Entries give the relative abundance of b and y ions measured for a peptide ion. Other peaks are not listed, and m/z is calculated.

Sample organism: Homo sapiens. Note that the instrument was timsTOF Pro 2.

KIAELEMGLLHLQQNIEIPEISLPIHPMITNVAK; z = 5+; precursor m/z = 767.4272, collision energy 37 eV
(437.247 : 32) y8++
(505.776 : 25) y9++
(532.309 : 31) y5+
(555.350 : 38) b5+
(610.845 : 46) y11++
(667.387 : 58) y12++
(674.886 : 38) b12++
(684.393 : 23) b6+
(710.903 : 53) y13++
(738.916 : 39) b13++
(767.445 : 33) y14++
(776.433 : 20) y7+
(802.945 : 41) b14++
(815.433 : 38) b7+
(831.966 : 59) y15++
(859.967 : 25) b15++
(872.455 : 6) b8+
(873.486 : 50) y8+
(880.492 : 68) y16++
(916.509 : 34) b16++
(937.034 : 32) y17++
(981.030 : 100) b17++
(985.539 : 26) b9+
(1001.556 : 11) y18++
(1010.545 : 26) y9+
(1037.572 : 18) b18++
(1098.623 : 29) b10+
(1150.620 : 38) b20++
(1220.682 : 38) y11+
(1348.766 : 14) b12+

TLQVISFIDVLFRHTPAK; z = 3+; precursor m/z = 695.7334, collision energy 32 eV
(343.198 : 55) b3+
(416.250 : 45) y4+
(485.285 : 52) y8++
(555.350 : 29) b5+
(765.925 : 100) y13++
(822.467 : 49) y14++
(856.479 : 39) y7+
(872.001 : 63) y15++
(936.031 : 72) y16++

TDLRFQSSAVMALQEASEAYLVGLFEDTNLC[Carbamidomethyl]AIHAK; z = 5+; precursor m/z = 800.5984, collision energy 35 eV
(503.751 : 47) b9++
(539.330 : 78) y5+
(636.306 : 42) y11++
(654.324 : 100) b12++
(699.361 : 44) y6+
(709.840 : 55) y12++
(794.893 : 55) y14++
(844.427 : 48) y15++
(982.501 : 43) y17++
(1006.495 : 20) b9+
(1105.564 : 56) b10+
(1142.562 : 22) y10+
(1226.097 : 28) y22++
(1307.641 : 48) b12+
(1418.673 : 44) y12+

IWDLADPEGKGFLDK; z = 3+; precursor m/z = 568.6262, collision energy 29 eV
(262.140 : 48) y2+
(300.171 : 40) b2+
(375.224 : 30) y3+
(382.719 : 45) y7++
(415.198 : 78) b3+
(495.766 : 91) y9++
(553.280 : 42) y10++
(579.314 : 37) y5+
(588.798 : 69) y11++
(599.319 : 35) b5+
(645.340 : 100) y12++
(702.854 : 83) y13++
(714.346 : 22) b6+
(764.430 : 37) y7+
(779.383 : 11) b14++
(795.894 : 50) y14++
(893.473 : 21) y8+
(990.525 : 39) y9+
(1105.552 : 20) y10+
(1176.589 : 11) y11+
(1289.674 : 26) y12+

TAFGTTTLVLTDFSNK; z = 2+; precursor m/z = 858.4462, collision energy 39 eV
(320.160 : 30) b3+
(377.182 : 88) b4+
(478.230 : 99) b5+
(495.256 : 65) y4+
(680.325 : 49) b7+
(711.331 : 100) y6+
(793.409 : 56) b8+
(824.415 : 95) y7+
(892.477 : 69) b9+
(923.483 : 96) y8+
(1036.567 : 63) y9+
(1137.615 : 63) y10+
(1238.663 : 30) y11+
(1396.732 : 35) y13+

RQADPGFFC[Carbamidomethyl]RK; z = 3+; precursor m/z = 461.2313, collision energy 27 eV
(236.119 : 17) b4++
(285.167 : 8) b2+
(303.214 : 14) y2+
(305.660 : 21) y4++
(356.204 : 30) b3+
(379.194 : 22) y5++
(407.705 : 19) y6++
(456.231 : 43) y7++
(463.245 : 18) y3+
(471.231 : 100) b4+
(568.284 : 4) b5+
(610.313 : 43) y4+
(618.291 : 16) b10++
(625.305 : 35) b6+
(757.381 : 43) y5+
(772.374 : 16) b7+
(814.403 : 45) y6+
(911.456 : 16) y7+
(1026.483 : 9) y8+

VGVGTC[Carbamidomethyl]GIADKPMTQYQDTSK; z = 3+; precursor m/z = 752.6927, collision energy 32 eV
(117.576 : 4) y2++
(313.187 : 42) b4+
(335.193 : 46) y3+
(414.235 : 39) b5+
(450.219 : 28) y4+
(574.265 : 8) b6+
(578.295 : 77) b12++
(599.774 : 37) y10++
(663.822 : 34) y11++
(721.335 : 51) y12++
(741.341 : 51) y6+
(744.371 : 47) b8+
(756.854 : 44) y13++
(758.368 : 45) b15++
(813.396 : 41) y14++
(815.408 : 25) b9+
(841.906 : 39) y15++
(921.922 : 36) y16++
(930.435 : 32) b10+
(961.443 : 34) b18++
(970.448 : 31) y8+
(972.445 : 48) y17++
(1000.956 : 100) y18++
(1050.490 : 28) y19++
(1058.530 : 32) b11+
(1079.001 : 25) y20++
(1101.488 : 29) y9+
(1198.541 : 33) y10+
(1441.663 : 9) y12+

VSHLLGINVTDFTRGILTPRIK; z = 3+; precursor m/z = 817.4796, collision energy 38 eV
(324.167 : 100) b3+
(437.251 : 43) b4+
(513.351 : 34) y4+
(550.335 : 61) b5+
(607.356 : 42) b6+
(651.406 : 14) y11++
(720.440 : 27) b7+
(865.999 : 48) y15++
(922.541 : 64) y16++
(951.052 : 93) y17++
(1007.594 : 84) y18++
(1064.136 : 44) y19++

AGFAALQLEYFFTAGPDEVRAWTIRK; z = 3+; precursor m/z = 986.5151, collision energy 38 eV
(276.134 : 60) b3+
(347.171 : 65) b4+
(418.208 : 80) b5+
(531.293 : 80) b6+
(659.351 : 54) b7+
(685.881 : 84) y11++
(714.391 : 95) y12++
(749.910 : 46) y13++
(772.435 : 91) b8+
(800.434 : 58) y14++
(873.968 : 41) y15++
(901.478 : 93) b9+
(947.502 : 51) y16++
(1029.034 : 100) y17++
(1064.541 : 31) b10+
(1093.555 : 47) y18++
(1150.097 : 69) y19++
(1211.609 : 59) b11+
(1214.126 : 43) y20++
(1270.668 : 74) y21++
(1306.187 : 52) y22++
(1358.678 : 41) b12+

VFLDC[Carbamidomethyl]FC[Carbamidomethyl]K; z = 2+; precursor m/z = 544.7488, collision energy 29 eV
(307.143 : 58) y2+
(454.212 : 51) y3+
(475.255 : 44) b4+
(614.242 : 38) y4+
(729.269 : 77) y5+
(782.354 : 26) b6+
(842.354 : 100) y6+
(989.422 : 43) y7+

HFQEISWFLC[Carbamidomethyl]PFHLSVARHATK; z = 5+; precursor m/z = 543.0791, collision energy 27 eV
(285.135 : 100) b2+
(413.193 : 59) b3+
(542.236 : 66) b4+
(655.320 : 62) b5+
(682.383 : 82) y12++
(742.352 : 65) b6+
(818.941 : 83) y14++
(869.495 : 43) y8+
(892.475 : 85) y15++
(982.579 : 71) y9+
(1119.638 : 29) y10+

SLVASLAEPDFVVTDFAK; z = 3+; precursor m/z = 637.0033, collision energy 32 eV
(365.218 : 67) y3+
(480.245 : 54) y4+
(569.793 : 73) y10++
(571.345 : 68) b6+
(581.293 : 82) y5+
(642.382 : 44) b7+
(680.361 : 100) y6+
(769.891 : 61) y14++
(779.430 : 59) y7+
(805.409 : 34) y15++
(1041.525 : 47) y9+
(1138.578 : 37) y10+
(1229.641 : 5) b12+
(1267.620 : 30) y11+

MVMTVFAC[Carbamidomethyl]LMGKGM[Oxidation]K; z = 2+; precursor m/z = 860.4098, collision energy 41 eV
(362.157 : 100) b3+
(463.204 : 32) b4+
(780.378 : 53) b7+
(940.409 : 30) b8+
(940.441 : 58) y8+
(1011.478 : 63) y9+
(1158.547 : 36) y10+

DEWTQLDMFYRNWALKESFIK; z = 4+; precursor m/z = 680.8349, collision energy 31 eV
(245.077 : 100) b2+
(431.156 : 60) b3+
(432.763 : 100) y7++
(935.556 : 94) y8+
(974.493 : 70) y15++
(1031.035 : 81) y16++